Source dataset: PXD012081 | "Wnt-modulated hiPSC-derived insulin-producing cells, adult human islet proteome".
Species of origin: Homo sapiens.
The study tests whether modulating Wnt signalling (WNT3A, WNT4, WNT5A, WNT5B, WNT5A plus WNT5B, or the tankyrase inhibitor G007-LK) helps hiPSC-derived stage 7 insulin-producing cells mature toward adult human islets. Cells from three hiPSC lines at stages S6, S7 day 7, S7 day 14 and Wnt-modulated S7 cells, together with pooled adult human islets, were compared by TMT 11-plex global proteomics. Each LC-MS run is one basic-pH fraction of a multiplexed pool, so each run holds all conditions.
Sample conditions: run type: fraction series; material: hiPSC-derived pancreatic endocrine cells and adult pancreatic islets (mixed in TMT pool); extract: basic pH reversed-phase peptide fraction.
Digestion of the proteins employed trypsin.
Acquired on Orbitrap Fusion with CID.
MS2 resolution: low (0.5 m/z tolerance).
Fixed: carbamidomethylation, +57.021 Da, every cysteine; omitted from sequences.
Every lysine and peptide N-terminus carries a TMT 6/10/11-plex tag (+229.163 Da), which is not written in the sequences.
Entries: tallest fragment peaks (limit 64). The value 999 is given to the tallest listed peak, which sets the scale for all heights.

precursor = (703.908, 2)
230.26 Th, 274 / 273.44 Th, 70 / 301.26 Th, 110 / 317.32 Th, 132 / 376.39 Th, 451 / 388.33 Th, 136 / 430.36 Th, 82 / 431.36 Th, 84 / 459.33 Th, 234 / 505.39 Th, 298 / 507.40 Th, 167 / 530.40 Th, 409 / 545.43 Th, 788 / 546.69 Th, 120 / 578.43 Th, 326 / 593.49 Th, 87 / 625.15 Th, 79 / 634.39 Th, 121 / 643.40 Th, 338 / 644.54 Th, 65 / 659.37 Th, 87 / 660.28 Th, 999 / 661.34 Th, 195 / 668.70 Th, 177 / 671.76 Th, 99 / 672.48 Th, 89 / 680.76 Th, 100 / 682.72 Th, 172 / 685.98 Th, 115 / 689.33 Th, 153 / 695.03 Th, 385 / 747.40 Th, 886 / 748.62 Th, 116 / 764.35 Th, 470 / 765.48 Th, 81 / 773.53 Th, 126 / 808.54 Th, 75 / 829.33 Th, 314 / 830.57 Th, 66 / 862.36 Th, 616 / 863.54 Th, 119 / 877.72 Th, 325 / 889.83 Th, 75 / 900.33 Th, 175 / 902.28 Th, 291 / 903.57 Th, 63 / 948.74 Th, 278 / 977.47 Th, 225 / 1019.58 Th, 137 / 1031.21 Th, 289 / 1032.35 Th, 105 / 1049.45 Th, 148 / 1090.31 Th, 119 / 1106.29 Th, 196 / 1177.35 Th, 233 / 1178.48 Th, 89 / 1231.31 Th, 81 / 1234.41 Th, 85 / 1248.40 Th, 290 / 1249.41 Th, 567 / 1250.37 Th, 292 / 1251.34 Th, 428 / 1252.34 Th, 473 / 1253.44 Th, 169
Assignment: ASAALGEAMK (confidence 99%)
Modifications: only the fixed ones | Bonds covered: 8 of 9 | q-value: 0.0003 | From protein: Tetratricopeptide repeat protein 28 (TTC28, Q96AY4) | Residues: 1682-1691 | Taxon: Homo sapiens
Fragment ions: a1 = 273.44, b1 = 301.26, y1 = 376.39, b2 = 388.33, a3 = 431.36, b3 = 459.33, y2 = 507.40, b4 = 530.40, y3 = 578.43, b5 = 643.40, b5 isotope = 644.54, parent-H2O++ = 695.03, y5 = 764.35, y5 isotope = 765.48, b7 = 829.33, y6 = 877.72, y7 = 948.74, y8 = 1019.58